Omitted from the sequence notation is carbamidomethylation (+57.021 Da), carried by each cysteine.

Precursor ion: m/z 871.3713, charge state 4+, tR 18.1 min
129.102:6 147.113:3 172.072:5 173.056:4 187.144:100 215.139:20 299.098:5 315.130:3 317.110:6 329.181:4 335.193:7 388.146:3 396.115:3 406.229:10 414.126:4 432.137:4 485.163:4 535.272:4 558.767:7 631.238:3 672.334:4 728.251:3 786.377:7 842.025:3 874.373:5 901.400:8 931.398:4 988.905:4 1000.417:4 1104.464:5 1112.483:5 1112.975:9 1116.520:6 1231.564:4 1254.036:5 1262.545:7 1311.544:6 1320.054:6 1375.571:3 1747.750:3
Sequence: TLNGGSDAQDGNQPQHN(+0.98)GESNEDSKDNHEASTK (0.70); alternatively TLNGGSDAQDGN(+0.98)QPQHNGESNEDSKDNHEASTK (0.10); alternatively TLNGGSDAQDGNQ(+0.98)PQHNGESNEDSKDNHEASTK (0.05); alternatively TLNGGSDAQDGNQPQ(+0.98)HNGESNEDSKDNHEASTK (0.05)
These differ only in where the modification sits.
Protein's organism: Homo sapiens
Assigned peaks (top candidate):
y1 147.11
y3 335.19
y4 406.23
y5 535.27
y6 672.33
y7 786.38
y8 901.40
y10 1116.52
y10 2+ 558.77
y11 1231.56
y16 1747.75
y16 2+ 874.37
y18 2+ 1000.42
y20 2+ 1112.98
y23 2+ 1262.55
y23 3+ 842.03
y24 2+ 1320.05
b2 215.14
b3 329.18
y1-H2O 129.10
y20-NH3 2+ 1104.46
y23-NH3 2+ 1254.04
y24-NH3 2+ 1311.54
y25-NH3 2+ 1375.57
a2 187.14
int(NG) 172.07
int(DG) 173.06
int(DAQ) 315.13
int(GGSD) 317.11
int(GESN) 388.15

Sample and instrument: The sample was obtained from Homo sapiens. Recorded for this sample: clinical group: histologically normal; time: fetal; material: heart; extract: basic reversed-phase peptide fractionation; method: basic reversed-phase fractionation, LTQ Orbitrap Elite; fraction: 16. enzyme=trypsin. Ion dissociation was performed by HCD.